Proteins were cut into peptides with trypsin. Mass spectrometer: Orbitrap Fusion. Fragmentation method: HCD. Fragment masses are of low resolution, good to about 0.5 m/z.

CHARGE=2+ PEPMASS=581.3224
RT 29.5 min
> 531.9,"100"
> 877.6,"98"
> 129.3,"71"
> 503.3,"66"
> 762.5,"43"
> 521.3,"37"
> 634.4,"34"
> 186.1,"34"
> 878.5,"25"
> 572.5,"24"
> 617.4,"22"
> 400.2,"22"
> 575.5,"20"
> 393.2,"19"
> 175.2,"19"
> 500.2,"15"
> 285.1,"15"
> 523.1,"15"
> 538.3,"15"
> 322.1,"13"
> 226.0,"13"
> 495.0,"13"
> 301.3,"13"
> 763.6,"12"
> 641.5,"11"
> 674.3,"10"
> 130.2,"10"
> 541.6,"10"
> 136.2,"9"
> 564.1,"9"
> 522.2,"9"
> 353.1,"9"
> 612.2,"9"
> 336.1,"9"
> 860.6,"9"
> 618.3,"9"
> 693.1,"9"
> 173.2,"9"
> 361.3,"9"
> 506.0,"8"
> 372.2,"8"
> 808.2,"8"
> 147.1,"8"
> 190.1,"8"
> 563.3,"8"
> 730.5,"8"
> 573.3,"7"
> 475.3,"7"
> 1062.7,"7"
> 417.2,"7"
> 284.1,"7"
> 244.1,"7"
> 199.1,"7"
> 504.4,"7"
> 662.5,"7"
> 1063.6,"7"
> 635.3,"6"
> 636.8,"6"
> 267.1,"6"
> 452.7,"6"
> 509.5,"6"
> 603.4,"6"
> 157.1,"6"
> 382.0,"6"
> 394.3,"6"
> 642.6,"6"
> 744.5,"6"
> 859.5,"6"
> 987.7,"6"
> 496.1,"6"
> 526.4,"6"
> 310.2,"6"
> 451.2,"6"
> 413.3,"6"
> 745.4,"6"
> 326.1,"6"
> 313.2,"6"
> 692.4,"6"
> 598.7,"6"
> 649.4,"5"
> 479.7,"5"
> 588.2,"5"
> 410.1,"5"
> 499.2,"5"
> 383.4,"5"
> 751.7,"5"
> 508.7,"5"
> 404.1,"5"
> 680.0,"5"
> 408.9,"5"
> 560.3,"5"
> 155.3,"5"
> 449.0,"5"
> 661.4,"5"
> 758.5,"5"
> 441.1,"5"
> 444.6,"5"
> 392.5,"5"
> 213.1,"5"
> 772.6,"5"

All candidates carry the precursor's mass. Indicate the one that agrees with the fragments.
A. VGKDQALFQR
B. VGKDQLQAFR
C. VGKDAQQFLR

VGKDQLQAFR, choice B. b and y ions with a match: 14 for A, 16 for B and 12 for C.

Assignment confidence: secure
Marked peaks:
175.2 y1 +R
322.1 y2 +F
393.2 y3 +A
521.3 y4 +Q
634.4 y5 +L
762.5 y6 +Q
877.6 y7 +D
531.9 y9^2+ +GK
285.1 b3 +VGK
400.2 b4 +D
641.5 b6 +QL
617.4 y5-17
744.5 y6-18
859.5 y7-18
129.3 a2
372.2 a4
503.3 y4-18 or y8^2+
572.5 precursor-18^2+
394.3 y3 13C
522.2 y4 13C
618.3 y5-17 13C
635.3 y5 13C
763.6 y6 13C
878.5 y7 13C